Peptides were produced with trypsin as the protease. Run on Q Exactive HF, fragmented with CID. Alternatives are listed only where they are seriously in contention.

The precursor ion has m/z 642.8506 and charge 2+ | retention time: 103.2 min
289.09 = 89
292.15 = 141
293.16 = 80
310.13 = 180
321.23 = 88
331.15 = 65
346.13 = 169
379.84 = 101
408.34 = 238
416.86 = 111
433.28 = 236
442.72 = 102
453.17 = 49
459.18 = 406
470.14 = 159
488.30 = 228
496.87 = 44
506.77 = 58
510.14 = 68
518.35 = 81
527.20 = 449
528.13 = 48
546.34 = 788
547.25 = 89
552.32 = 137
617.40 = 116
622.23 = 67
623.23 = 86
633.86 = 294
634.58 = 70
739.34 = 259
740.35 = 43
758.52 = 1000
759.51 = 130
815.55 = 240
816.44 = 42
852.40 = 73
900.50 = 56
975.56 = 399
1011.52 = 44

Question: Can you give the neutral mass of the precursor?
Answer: 1283.687 Da, from (m/z − 1.00728) × 2.

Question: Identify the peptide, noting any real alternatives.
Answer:
1) (+304.21)-QIVLGC(+57.02)QY: 0.98

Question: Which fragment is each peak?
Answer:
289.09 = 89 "int(C(+57.02)Q)"
292.15 = 141 "?"
293.16 = 80 "?"
310.13 = 180 "y2"
321.23 = 88 "?"
331.15 = 65 "int(LGC(+57.02))"
346.13 = 169 "?"
379.84 = 101 "?"
408.34 = 238 "?"
416.86 = 111 "?"
433.28 = 236 "b1"
442.72 = 102 "?"
453.17 = 49 "?"
459.18 = 406 "?"
470.14 = 159 "?"
488.30 = 228 "?"
496.87 = 44 "?"
506.77 = 58 "?"
510.14 = 68 "y4-NH3"
518.35 = 81 "a2"
527.20 = 449 "y4"
528.13 = 48 "?"
546.34 = 788 "b2"
547.25 = 89 "?"
552.32 = 137 "?"
617.40 = 116 "?"
622.23 = 67 "?"
623.23 = 86 "y5-NH3"
633.86 = 294 "precursor-H2O²⁺"
634.58 = 70 "?"
739.34 = 259 "y6"
740.35 = 43 "y6 13C"
758.52 = 1000 "b4"
759.51 = 130 "?"
815.55 = 240 "b5"
816.44 = 42 "?"
852.40 = 73 "y7"
900.50 = 56 "?"
975.56 = 399 "b6"
1011.52 = 44 "?"

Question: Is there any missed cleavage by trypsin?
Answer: No missed cleavages.

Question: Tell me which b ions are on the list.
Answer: b1, b2, b4, b5 and b6.

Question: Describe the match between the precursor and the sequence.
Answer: The calculated m/z comes out at 642.8507, for an error of -0.2 ppm.